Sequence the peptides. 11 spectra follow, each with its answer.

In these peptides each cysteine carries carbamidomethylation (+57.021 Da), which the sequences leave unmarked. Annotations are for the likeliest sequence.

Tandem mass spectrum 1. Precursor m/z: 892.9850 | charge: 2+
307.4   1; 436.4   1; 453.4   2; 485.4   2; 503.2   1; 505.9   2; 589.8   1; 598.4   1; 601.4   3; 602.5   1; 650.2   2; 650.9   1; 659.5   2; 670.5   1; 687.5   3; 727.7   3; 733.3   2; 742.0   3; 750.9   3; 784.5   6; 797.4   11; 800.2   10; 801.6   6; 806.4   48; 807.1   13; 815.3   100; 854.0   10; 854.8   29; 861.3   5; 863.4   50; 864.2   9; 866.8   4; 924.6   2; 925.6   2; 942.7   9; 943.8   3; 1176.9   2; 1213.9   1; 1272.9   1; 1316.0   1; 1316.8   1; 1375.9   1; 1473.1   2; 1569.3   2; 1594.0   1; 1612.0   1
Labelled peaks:
942.7	y9
815.3	y15++
687.5	b6
742.0	b14++
797.4	b15-H2O++ or b15-NH3++
806.4	b15++ or y15-H2O++
943.8	y9 M+1
Proposed peptide: RPAQPHRPSPASSLQR
Estimated confidence: firm, 99%

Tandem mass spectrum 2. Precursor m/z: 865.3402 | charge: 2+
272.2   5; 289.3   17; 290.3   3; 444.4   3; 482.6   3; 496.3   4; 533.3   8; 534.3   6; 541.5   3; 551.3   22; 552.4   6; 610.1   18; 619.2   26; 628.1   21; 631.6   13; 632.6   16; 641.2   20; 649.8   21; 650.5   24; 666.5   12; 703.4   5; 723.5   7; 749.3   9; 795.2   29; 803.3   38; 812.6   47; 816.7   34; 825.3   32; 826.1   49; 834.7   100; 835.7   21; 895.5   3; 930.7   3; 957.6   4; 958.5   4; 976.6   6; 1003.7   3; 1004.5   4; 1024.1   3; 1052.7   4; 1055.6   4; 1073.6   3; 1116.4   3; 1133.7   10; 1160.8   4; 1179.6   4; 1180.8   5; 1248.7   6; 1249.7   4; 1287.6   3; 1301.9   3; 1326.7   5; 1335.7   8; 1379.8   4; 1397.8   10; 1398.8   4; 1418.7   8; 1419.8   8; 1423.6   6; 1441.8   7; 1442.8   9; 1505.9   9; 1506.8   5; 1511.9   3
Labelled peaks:
723.5	y5
1133.7	y8 +CSY
1418.7	y11 +GID
1505.9	y12 +S
1116.4	y8-NH3
826.1	b8-H2O
1419.8	y11 M+1
1506.8	y12 M+1
Proposed peptide: SHSGIDCSYVECCR
Estimated confidence: good, 90%

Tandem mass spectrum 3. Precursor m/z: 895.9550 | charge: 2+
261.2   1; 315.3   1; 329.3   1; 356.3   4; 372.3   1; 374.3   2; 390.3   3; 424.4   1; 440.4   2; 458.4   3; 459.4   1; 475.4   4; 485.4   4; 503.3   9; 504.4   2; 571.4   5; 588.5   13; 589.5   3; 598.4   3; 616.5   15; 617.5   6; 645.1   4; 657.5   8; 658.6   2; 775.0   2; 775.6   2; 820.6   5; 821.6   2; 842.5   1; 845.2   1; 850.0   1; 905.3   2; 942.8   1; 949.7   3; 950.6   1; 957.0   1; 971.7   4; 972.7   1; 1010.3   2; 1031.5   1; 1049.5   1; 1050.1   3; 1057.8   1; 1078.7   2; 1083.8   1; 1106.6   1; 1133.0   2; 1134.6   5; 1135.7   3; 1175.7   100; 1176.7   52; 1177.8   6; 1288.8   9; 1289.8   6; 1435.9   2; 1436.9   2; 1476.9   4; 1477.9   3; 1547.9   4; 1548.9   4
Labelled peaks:
820.6	y7
949.7	y8 +E
1175.7	y10 +LI
1288.8	y11 +I
645.1	y11++
503.3	b5
616.5	b6 +I
971.7	b9 +LIE
458.4	y4-NH3
485.4	b5-H2O
598.4	b6-H2O
588.5	y10++ or a6
504.4	b5 M+1
617.5	b6 M+1
821.6	y7 M+1
950.6	y8 M+1
972.7	b9 M+1
1176.7	y10 M+1
1289.8	y11 M+1
Proposed peptide: DGKSDILIEDETSIQK
Estimated confidence: good, 90%

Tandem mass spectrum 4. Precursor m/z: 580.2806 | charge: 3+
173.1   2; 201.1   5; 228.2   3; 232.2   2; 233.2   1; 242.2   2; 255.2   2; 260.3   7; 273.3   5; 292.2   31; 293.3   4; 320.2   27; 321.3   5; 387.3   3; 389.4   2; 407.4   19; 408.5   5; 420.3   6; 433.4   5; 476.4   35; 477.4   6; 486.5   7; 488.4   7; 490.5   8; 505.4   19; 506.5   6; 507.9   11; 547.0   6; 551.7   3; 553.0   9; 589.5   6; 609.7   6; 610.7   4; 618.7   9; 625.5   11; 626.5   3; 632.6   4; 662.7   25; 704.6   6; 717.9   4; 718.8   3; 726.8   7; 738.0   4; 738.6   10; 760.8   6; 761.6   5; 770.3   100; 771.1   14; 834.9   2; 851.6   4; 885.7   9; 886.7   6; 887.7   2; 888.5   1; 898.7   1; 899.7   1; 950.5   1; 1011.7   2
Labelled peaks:
389.4	y3 +TLR
476.4	y4 +S
589.5	y5 +I
704.6	y6 +D
851.6	y7 +M(ox)
490.5	y8++ +K
618.7	y10++ +QE
662.7	y11++ +S
770.3	y13++ +SQ
201.1	b2 +AE
632.6	b11++
507.9	y13-H2O+++
173.1	a2
260.3	a3
477.4	y4 M+1
Proposed peptide: AESQSQEKM(ox)DISTLR
Estimated confidence: firm, 99%

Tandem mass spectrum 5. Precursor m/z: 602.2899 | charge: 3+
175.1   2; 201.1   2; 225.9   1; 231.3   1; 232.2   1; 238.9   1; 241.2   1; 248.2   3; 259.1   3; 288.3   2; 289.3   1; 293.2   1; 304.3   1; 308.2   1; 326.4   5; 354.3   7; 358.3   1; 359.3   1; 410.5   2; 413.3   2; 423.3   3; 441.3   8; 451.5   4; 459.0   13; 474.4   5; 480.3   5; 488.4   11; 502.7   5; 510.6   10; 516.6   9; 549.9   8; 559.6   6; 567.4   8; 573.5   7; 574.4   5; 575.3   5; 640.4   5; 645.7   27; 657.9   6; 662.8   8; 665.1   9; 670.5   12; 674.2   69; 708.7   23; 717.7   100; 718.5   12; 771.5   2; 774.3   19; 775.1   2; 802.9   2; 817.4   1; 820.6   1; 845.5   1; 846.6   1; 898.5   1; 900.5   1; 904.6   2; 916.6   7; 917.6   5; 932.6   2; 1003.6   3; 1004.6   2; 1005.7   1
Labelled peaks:
248.2	y2 +TK
410.5	y8++
916.6	y9 +P
459.0	y9++
573.5	y11++ +TQ
645.7	y13++ +SG
674.2	y14++ +G
717.7	y15++ +S
774.3	y16++ +I
259.1	b2 +EE
665.1	y14-H2O++
708.7	y15-H2O++
510.6	y16-H2O+++
354.3	b3-H2O
441.3	b4-H2O
488.4	y4-H2O or a5
516.6	y16+++ or b5
917.6	y9 M+1
Proposed peptide: EEISGSGTQPGGAKEETK
Estimated confidence: good, 90%

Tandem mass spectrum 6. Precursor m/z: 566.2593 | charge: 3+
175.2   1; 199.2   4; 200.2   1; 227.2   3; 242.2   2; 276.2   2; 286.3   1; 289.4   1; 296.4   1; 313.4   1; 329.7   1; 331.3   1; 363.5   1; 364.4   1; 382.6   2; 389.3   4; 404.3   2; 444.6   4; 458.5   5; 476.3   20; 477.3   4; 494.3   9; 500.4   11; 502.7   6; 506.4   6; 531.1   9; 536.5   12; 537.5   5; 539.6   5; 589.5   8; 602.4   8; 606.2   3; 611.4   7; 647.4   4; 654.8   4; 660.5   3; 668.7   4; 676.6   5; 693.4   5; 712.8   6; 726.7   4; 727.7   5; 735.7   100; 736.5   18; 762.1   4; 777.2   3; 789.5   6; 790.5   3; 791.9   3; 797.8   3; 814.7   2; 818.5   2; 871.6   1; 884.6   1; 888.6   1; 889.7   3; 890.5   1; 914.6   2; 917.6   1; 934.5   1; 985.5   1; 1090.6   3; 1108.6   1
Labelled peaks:
276.2	y2 +TR
389.3	y3 +L
476.3	y4 +S
589.5	y5 +L
676.6	y6 +S
647.4	y13++
777.2	y16++ +SGD
404.3	b5
606.2	b7 +SD
693.4	b8 +S
611.4	b14++
762.1	b17++ +SLT
458.5	y4-H2O
1090.6	b13-H2O
477.3	y4 M+1
Proposed peptide: GSSGDSDSPGSSSLSLTR
Estimated confidence: firm, 99%

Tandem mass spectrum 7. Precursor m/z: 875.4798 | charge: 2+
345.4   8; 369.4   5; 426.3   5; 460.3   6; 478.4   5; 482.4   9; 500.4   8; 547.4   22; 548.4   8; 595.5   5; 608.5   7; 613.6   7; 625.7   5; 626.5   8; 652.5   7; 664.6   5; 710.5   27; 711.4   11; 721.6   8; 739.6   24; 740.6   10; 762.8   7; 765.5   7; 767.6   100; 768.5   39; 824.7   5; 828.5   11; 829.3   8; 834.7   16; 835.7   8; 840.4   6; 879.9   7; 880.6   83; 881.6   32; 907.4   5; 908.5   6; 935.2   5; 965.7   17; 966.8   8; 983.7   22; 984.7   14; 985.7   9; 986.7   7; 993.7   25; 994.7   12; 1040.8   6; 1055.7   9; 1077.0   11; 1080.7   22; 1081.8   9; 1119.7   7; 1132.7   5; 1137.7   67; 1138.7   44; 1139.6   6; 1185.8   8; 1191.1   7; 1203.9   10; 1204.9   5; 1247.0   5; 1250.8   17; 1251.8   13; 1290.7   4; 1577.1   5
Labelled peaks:
345.4	y3 +GLR
460.3	y4 +D
547.4	y5 +S
710.5	y6 +Y
767.6	y7 +G
880.6	y8 +I
993.7	y9 +I
1080.7	y10 +S
1137.7	y11 +G
1250.8	y12 +L
762.8	y14++ +SW
500.4	b4
613.6	b5 +L
983.7	b9
1040.8	b10 +G
1203.9	b11 +Y
1290.7	b12 +S
1119.7	y11-H2O
482.4	b4-H2O
595.5	b5-H2O
652.5	b6-H2O
739.6	b7-H2O
965.7	b9-H2O
1185.8	b11-H2O
548.4	y5 M+1
711.4	y6 M+1
740.6	b7-H2O M+1
768.5	y7 M+1
881.6	y8 M+1
984.7	b9 M+1
994.7	y9 M+1
1081.8	y10 M+1
1138.7	y11 M+1
1204.9	b11 M+1
1251.8	y12 M+1
Proposed peptide: LLSWLGSIIGYSDGLR
Estimated confidence: firm, 99%

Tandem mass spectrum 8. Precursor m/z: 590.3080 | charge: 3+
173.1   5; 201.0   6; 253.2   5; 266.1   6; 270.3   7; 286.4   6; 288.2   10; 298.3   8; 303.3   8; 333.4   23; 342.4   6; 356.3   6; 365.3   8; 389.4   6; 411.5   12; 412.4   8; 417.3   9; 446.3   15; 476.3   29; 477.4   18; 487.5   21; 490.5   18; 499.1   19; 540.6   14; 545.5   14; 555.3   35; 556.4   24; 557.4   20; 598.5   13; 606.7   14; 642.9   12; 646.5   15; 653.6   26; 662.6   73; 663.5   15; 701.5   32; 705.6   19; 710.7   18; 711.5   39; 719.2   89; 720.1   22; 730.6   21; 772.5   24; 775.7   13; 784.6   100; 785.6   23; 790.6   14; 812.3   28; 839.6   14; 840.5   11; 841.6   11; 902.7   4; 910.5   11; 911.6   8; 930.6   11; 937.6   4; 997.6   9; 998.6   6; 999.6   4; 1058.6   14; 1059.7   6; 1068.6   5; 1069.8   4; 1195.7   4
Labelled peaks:
333.4	y2 +WK
446.3	y3 +L
711.5	y5 +HQ
356.3	y5++
839.6	y6 +Q
910.5	y7 +A
997.6	y8 +S
1068.6	y9 +A
270.3	b2 +IR
701.5	b6
772.5	b7 +A
930.6	b9 +SA
1058.6	b10 +Q
1195.7	b11 +H
598.5	b11++
662.6	b12++ +Q
719.2	b13++ +L
812.3	b14++ +W
490.5	y8-H2O++
253.2	b2-NH3
555.3	b5-H2O
653.6	b12-H2O++
998.6	y8 M+1
1059.7	b10 M+1
Proposed peptide: IRDTSQASAQHQLWK
Estimated confidence: firm, 99%

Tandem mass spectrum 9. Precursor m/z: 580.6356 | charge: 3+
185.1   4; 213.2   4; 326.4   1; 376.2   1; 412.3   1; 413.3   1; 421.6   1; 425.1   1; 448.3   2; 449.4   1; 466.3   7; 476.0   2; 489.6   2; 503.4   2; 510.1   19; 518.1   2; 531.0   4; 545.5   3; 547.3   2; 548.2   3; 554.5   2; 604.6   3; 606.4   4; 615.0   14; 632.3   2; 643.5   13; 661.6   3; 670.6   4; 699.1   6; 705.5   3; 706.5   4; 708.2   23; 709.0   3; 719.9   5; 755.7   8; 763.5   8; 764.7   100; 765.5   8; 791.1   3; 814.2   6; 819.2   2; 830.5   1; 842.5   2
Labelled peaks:
643.5	y9++
708.2	y10++ +K
764.7	y11++ +L
510.1	y11+++
213.2	b2 +VL
185.1	a2
Proposed peptide: VLLKRCQYEPDYR
Estimated confidence: good, 85%

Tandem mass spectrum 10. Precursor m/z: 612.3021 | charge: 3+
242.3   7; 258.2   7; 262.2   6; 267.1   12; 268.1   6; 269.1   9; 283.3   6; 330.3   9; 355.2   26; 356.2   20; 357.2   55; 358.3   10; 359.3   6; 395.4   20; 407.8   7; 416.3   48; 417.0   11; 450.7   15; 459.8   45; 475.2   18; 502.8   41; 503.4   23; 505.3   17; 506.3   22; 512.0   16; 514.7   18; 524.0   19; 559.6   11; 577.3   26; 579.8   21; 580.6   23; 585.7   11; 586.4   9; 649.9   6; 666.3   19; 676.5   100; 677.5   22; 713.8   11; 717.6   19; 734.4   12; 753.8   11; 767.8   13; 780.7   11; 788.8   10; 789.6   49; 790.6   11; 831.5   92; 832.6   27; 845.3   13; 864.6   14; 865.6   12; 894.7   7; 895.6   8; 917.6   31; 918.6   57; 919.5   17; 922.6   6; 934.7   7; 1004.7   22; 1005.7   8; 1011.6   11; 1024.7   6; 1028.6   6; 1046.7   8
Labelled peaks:
734.4	y6
831.5	y7 +P
416.3	y7++
918.6	y8 +S
1046.7	y9 +Q
524.0	y9++
580.6	y10++ +L
577.3	b5
676.5	b6 +V
789.6	b7 +L
395.4	b7++
917.6	b8 +Q
1004.7	b9 +S
502.8	b9++
780.7	b14++
845.3	b15++ +E
258.2	y2-H2O
1028.6	y9-H2O
677.5	b6 M+1
790.6	b7 M+1
832.6	y7 M+1
919.5	y8 M+1
1005.7	b9 M+1
Proposed peptide: RFSEGVLQSPSQDQEK
Estimated confidence: firm, 99%

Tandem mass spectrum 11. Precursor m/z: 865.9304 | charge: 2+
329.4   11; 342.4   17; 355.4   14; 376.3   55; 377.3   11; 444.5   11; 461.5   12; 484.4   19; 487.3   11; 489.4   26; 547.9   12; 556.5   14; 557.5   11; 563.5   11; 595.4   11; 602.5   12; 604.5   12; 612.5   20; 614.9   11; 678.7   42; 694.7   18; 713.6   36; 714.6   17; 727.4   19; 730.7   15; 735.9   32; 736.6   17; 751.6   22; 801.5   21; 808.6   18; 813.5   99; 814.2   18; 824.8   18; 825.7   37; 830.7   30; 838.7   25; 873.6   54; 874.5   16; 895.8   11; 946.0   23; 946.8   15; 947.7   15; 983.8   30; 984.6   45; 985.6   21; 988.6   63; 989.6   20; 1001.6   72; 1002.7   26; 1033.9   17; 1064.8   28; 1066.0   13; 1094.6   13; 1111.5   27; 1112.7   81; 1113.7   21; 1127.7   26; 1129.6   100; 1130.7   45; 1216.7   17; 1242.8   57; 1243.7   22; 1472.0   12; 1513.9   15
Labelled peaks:
355.4	y3 +HAK
484.4	y4 +E
612.5	y5 +Q
873.6	y7 +CT
1001.6	y8 +Q
1129.6	y9 +Q
1242.8	y10 +L
678.7	y11++ +L
735.9	y12++ +D
376.3	b3 +FID
489.4	b4 +L
602.5	b5 +L
1513.9	b12
595.4	y5-NH3
461.5	a4
713.6	y6 or b6-NH3
377.3	b3 M+1
874.5	y7 M+1
1002.7	y8 M+1
1130.7	y9 M+1
1243.7	y10 M+1
Proposed peptide: FIDLLQQCTQEHAK
Estimated confidence: firm, 99%

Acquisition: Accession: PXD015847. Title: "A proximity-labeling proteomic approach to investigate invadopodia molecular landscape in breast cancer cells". The sample under study is from Homo sapiens. Protein cleavage by trypsin. Instrument used: LTQ Orbitrap Velos. Expect fragment mass errors of up to 0.5 m/z.